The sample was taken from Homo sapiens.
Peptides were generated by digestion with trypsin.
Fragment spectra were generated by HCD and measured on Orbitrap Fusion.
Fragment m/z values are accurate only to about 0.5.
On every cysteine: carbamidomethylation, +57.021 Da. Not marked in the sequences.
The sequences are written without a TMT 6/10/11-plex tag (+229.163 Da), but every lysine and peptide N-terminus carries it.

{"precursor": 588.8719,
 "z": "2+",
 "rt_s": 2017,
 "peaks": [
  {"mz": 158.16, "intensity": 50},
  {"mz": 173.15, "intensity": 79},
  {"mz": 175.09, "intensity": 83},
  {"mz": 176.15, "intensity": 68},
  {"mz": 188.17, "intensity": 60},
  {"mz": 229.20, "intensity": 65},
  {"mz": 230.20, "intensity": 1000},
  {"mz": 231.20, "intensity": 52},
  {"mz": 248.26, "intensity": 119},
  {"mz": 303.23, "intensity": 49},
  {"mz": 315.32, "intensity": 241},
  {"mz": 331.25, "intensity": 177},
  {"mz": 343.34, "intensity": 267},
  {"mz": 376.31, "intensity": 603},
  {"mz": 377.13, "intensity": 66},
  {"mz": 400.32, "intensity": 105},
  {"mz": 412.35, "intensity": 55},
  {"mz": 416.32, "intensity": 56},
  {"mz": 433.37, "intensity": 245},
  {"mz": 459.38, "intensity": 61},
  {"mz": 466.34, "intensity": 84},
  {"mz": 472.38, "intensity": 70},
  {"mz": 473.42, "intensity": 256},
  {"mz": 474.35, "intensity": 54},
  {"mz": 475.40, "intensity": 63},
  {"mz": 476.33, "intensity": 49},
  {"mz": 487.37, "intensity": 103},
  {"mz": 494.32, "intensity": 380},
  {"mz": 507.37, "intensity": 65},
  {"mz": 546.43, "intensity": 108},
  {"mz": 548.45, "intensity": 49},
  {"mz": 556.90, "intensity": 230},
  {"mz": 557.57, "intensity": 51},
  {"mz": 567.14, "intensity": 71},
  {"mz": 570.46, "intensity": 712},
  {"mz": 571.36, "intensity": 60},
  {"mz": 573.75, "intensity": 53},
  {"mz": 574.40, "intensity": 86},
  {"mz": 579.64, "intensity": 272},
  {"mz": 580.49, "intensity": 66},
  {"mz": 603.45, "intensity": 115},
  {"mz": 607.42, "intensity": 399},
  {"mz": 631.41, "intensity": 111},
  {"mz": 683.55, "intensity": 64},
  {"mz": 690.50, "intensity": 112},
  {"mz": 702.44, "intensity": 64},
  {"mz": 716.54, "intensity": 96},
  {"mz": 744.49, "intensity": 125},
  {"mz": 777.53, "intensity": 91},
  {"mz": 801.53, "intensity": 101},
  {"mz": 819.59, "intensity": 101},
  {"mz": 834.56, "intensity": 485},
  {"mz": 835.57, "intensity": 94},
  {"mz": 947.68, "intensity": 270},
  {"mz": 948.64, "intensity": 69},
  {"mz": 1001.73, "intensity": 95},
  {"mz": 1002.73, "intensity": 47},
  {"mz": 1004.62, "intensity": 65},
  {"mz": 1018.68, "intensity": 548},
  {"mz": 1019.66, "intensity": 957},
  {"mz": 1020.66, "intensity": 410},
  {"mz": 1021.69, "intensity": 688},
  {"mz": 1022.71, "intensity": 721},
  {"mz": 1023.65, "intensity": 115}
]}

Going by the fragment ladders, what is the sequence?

Since the precursor at m/z 588.8719 has charge 2+, its neutral mass is 1175.729 Da.

Series: y; read from: C-terminus; start: water plus a proton (19.018):
y1 376.31: +357.29 = K(+229.16)
y2 433.37: +57.06 = G
y3 546.43: +113.06 = L/I
y4 603.45: +57.02 = G
y5 690.50: +87.05 = S
y6 777.53: +87.03 = S
y7 834.56: +57.03 = G
The last y ion falls 342.18 short of MH+, which corresponds to L/I with the terminal +229.16

Beginning at a proton (1.007), read the b ions from the N-terminus:
b1 343.34: +342.33 = L/I with the terminal +229.16
b2 400.32: +56.98 = G
b3 487.37: +87.05 = S
b4 574.40: +87.03 = S
b5 631.41: +57.01 = G
b6 744.49: +113.08 = L/I
b7 801.53: +57.04 = G
The whole peptide (MH+ - H2O) lies 357.20 above the last b ion, matching K(+229.16)

Calculated mass 1175.728 Da; matched peptide LGSSGIGK. The mass differences alone cannot distinguish L from I.

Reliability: 0.99
Ions assigned: y(1) at 376.31 | y(2) at 433.37 | y(3) at 546.43 | y(4) at 603.45 | y(5) at 690.50 | y(6) at 777.53 | y(7) at 834.56 | b(1) at 343.34 | b(2) at 400.32 | b(3) at 487.37 | b(4) at 574.40 | b(5) at 631.41 | b(6) at 744.49 | b(7) at 801.53 | y(2)-17 at 416.32 | a(1) at 315.32 | a(3) at 459.38 | a(6) at 716.54 | y(1) iso1 at 377.13 | y(7) iso1 at 835.57